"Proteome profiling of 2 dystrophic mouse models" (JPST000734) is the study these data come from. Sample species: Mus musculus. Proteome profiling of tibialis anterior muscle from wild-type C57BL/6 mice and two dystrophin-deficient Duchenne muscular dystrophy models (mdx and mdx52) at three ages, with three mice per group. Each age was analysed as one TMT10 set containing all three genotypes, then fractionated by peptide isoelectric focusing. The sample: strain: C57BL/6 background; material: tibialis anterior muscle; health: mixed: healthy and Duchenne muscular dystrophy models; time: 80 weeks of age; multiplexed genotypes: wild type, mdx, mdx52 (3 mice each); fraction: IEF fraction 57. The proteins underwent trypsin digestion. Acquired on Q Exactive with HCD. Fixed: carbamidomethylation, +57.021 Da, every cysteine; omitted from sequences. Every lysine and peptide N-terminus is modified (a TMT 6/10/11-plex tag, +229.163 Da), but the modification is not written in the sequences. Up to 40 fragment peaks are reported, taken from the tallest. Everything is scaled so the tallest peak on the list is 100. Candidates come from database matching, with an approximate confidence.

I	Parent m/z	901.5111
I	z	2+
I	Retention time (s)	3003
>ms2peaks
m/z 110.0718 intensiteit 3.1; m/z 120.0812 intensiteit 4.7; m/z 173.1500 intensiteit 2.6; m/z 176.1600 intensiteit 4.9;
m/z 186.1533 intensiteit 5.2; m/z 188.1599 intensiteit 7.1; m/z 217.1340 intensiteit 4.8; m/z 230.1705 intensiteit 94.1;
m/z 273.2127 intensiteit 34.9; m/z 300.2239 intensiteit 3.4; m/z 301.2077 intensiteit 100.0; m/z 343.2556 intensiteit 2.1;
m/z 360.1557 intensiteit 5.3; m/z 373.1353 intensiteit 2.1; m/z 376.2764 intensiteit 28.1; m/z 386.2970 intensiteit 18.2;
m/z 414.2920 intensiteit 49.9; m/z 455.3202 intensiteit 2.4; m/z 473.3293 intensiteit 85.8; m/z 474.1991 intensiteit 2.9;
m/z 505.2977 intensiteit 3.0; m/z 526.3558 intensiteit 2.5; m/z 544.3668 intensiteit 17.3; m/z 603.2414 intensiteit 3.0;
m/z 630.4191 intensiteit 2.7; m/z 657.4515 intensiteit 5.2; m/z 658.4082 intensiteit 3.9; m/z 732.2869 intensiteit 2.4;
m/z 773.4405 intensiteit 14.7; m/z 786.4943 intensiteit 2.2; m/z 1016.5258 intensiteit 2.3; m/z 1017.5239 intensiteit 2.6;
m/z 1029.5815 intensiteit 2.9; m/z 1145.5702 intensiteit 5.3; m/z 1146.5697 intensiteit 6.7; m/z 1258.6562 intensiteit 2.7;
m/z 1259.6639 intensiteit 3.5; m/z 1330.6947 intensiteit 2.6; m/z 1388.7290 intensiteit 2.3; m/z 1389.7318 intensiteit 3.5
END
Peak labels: y1 = 376.2764, y2 = 473.3293, y3 = 544.3668, y4 = 657.4515, y5 = 786.4943, y7 = 1029.5815, b1 = 343.2556, b7 = 1145.5702, b8 = 1258.6562, y2-H2O = 455.3202, y3-H2O = 526.3558, internal-NEE = 373.1353, imm. F = 120.0812, cleaved tag = 230.1705, b7 isotope = 1146.5697, b8 isotope = 1259.6639
Suggested sequence: LPFWNEEIAPK
Chance of being right: 90%
Next best: none found
Modified residues: only the fixed ones
Formula: C81[13C]8H134N16[15N]2O21
Calculated mass: 1801.0180 Da
Mass error: -5.7 ppm
Explained intensity: 48%
Cleavages seen: 7 of 10
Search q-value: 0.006
Termini: one end was not made by the enzyme